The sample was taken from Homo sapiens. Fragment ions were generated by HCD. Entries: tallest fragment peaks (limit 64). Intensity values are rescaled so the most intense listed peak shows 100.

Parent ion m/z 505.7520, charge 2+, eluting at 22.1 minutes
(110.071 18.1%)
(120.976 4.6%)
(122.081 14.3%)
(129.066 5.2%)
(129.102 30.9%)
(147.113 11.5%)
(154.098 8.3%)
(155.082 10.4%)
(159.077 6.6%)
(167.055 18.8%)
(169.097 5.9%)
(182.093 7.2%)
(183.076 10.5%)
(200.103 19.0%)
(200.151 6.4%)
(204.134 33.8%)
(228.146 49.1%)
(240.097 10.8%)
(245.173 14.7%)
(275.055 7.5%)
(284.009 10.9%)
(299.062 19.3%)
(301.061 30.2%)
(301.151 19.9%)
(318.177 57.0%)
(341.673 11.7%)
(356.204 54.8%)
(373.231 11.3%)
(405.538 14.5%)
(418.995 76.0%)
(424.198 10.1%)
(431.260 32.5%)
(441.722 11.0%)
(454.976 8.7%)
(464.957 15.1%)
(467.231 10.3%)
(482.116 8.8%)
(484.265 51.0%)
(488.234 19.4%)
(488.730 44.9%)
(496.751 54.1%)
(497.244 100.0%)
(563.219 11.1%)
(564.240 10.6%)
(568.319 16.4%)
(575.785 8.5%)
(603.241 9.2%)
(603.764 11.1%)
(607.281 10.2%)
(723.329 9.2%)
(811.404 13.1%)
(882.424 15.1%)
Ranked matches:
1. QAENHLNGK (0.99)
Calculated mass: 1009.4941 Da; Backbone bonds with an ion: 7 of 8; Species: Homo sapiens; Order not fixed by the main ion series: E3-N4
Fragment ions: 110.071: imm. H, 129.102: y1-H2O, 147.113: y1, 182.093: b2-H2O, 183.076: b2-NH3, 200.103: b2, 204.134: y2, 301.151: a3, 318.177: y3, 431.260: y4, 441.722: y8++, 496.751: parent-H2O++, 497.244: parent-NH3++, 563.219: b5-NH3, 568.319: y5, 811.404: y7